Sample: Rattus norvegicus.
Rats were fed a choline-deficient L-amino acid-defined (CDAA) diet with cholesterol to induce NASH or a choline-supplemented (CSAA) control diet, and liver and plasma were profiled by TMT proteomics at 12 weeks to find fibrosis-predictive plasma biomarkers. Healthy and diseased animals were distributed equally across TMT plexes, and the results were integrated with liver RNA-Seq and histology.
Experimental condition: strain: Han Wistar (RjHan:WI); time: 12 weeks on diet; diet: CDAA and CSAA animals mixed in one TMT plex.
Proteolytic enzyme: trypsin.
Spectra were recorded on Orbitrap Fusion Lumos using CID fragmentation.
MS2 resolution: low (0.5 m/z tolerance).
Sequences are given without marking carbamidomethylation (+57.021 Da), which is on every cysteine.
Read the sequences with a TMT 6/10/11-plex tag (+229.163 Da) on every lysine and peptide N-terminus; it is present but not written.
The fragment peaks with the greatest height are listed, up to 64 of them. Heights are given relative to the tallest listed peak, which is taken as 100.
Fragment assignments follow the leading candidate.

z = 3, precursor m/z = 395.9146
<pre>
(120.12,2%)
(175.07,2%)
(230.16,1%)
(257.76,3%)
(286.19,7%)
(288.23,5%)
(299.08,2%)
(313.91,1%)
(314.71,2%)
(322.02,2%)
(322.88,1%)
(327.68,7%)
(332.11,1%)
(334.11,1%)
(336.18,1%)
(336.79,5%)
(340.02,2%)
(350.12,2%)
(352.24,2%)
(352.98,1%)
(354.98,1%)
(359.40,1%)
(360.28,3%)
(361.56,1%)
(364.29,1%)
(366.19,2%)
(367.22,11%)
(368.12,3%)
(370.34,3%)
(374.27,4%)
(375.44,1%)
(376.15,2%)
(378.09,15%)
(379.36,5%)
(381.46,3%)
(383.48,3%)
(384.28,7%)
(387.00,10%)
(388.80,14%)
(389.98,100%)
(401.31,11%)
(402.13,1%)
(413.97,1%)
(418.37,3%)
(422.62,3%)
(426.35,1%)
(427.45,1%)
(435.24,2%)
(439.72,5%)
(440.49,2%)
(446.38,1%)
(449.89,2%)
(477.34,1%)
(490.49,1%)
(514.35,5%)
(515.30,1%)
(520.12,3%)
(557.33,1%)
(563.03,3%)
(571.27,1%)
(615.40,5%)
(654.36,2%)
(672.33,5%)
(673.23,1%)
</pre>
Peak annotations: 175.07 is y1, 286.19 is b3 2+, 288.23 is y2, 367.22 is b1, 368.12 is b1 13C, 389.98 is p-H2O 3+, 401.31 is y3, 402.13 is y3 13C, 615.40 is y5
Best match: HFGTLLLR (confident)
Calculated monoisotopic mass: 1184.7233 Da
Error: -1.1 ppm
Share of listed intensity explained: 48%